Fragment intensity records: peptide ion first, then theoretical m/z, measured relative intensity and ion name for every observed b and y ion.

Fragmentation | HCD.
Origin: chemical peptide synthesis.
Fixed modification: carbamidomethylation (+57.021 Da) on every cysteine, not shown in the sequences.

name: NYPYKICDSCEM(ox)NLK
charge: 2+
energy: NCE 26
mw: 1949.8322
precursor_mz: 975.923
mz_values: [147.113,260.197,278.114,375.166,666.325,707.312,779.409,837.370,846.329,897.380,902.871,918.902,1012.407,1054.466,1172.438,1285.522,1413.617]
intensity_values: [2.0,2.0,10.0,9.0,3.0,8.0,11.0,100.0,2.0,8.0,3.0,9.0,6.0,7.0,25.0,14.0,3.0]
ion: ["y(1)","y(2)","b(2)","b(3)","b(5)","y(11)(2+)","b(6)","y(13)(2+)","b(13)(2+)","y(7)","b(14)(2+)","y(14)(2+)","y(8)","b(8)","y(9)","y(10)","y(11)"]

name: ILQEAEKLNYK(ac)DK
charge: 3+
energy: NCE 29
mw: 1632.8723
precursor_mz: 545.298
mz_values: [147.113,227.175,262.140,355.234,432.245,475.769,540.290,575.809,595.309,640.330,704.359,709.352,760.901,822.436,950.531,1079.573,1150.610,1279.653]
intensity_values: [4.0,20.0,7.0,4.0,5.0,8.0,6.0,25.0,7.0,51.0,100.0,15.0,76.0,14.0,9.0,4.0,8.0,2.0]
ion: ["y(1)","b(2)","y(2)","b(3)","y(3)","y(7)(2+)","y(8)(2+)","y(9)(2+)","y(4)","y(10)(2+)","y(11)(2+)","y(5)","y(12)(2+)","y(6)","y(7)","y(8)","y(9)","y(10)"]

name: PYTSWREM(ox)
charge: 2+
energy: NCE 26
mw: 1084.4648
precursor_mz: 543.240
mz_values: [166.053,261.123,362.171,449.203,451.197,460.717,494.713,637.276,724.308,791.383,825.356,920.426,988.419]
intensity_values: [2.0,34.0,12.0,2.0,5.0,2.0,3.0,11.0,25.0,2.0,100.0,2.0,34.0]
ion: ["y(1)","b(2)","b(3)","b(4)","y(3)","b(7)(2+)","y(7)(2+)","y(4)","y(5)","b(6)","y(6)","b(7)","y(7)"]

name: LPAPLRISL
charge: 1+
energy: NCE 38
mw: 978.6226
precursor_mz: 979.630
mz_values: [211.144,282.181,379.234,488.319,492.318,648.419,698.456,761.503,769.493,848.535,866.546]
intensity_values: [32.0,11.0,16.0,7.0,5.0,25.0,16.0,5.0,6.0,10.0,100.0]
ion: ["b(2)","b(3)","b(4)","y(4)","b(5)","b(6)","y(6)","b(7)","y(7)","b(8)","y(8)"]

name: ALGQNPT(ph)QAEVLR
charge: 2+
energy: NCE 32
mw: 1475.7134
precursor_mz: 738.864
mz_values: [175.119,185.128,242.150,288.203,370.208,387.271,484.251,497.242,516.314,554.263,587.351,618.293,715.410,993.477,1107.519,1292.599]
intensity_values: [42.0,66.0,15.0,42.0,25.0,42.0,50.0,52.0,39.0,18.0,86.0,8.0,56.0,100.0,51.0,17.0]
ion: ["y(1)","b(2)","b(3)","y(2)","b(4)","y(3)","b(5)","y(8)(2+)","y(4)","y(9)(2+)","y(5)","y(10)(2+)","y(6)","y(8)","y(9)","y(11)"]

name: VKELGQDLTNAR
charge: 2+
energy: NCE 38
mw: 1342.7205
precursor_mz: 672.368
mz_values: [175.119,228.171,246.156,357.213,360.199,461.247,470.297,574.331,622.833,689.358,817.416,874.438,987.522,1116.564]
intensity_values: [72.0,28.0,23.0,42.0,11.0,17.0,4.0,59.0,18.0,26.0,16.0,100.0,72.0,85.0]
ion: ["y(1)","b(2)","y(2)","b(3)","y(3)","y(4)","b(4)","y(5)","y(11)(2+)","y(6)","y(7)","y(8)","y(9)","y(10)"]

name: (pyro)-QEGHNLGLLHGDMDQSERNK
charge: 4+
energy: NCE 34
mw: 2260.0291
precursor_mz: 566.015
mz_values: [147.113,209.132,241.082,261.156,273.653,317.169,331.648,360.159,381.199,417.257,435.162,438.712,439.526,477.221,504.232,533.923,541.773,546.299,549.205,571.618,590.257,609.632,627.797,633.331,658.786,662.289,674.325,693.317,705.648,715.328,719.311,750.830,761.390,800.381,814.860,832.395,876.417,945.479,1007.457,1122.484]
intensity_values: [48.0,9.0,7.0,5.0,3.0,10.0,6.0,9.0,24.0,19.0,37.0,7.0,60.0,13.0,14.0,6.0,19.0,30.0,78.0,6.0,61.0,4.0,89.0,74.0,81.0,37.0,5.0,10.0,7.0,14.0,100.0,40.0,18.0,10.0,4.0,61.0,10.0,31.0,6.0,6.0]
ion: ["y(1)","y(3)(2+)","b(2)","y(2)","y(4)(2+)","y(5)(2+)","b(6)(2+)","b(7)(2+)","y(6)(2+)","y(3)","b(4)","y(7)(2+)","y(11)(3+)","y(12)(3+)","y(8)(2+)","y(14)(3+)","b(10)(2+)","y(4)","b(5)","y(15)(3+)","y(10)(2+)","y(16)(3+)","b(12)(2+)","y(5)","y(11)(2+)","b(6)","y(18)(3+)","b(13)(2+)","b(19)(3+)","y(12)(2+)","b(7)","b(14)(2+)","y(6)","y(14)(2+)","b(15)(2+)","b(8)","y(7)","b(9)","y(8)","y(9)"]

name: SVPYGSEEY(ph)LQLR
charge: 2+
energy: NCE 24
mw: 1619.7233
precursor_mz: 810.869
mz_values: [187.108,717.819,1117.493,1174.514,1337.577,1434.630]
intensity_values: [1.0,100.0,2.0,4.0,1.0,3.0]
ion: ["b(2)","y(11)(2+)","y(8)","y(9)","y(10)","y(11)"]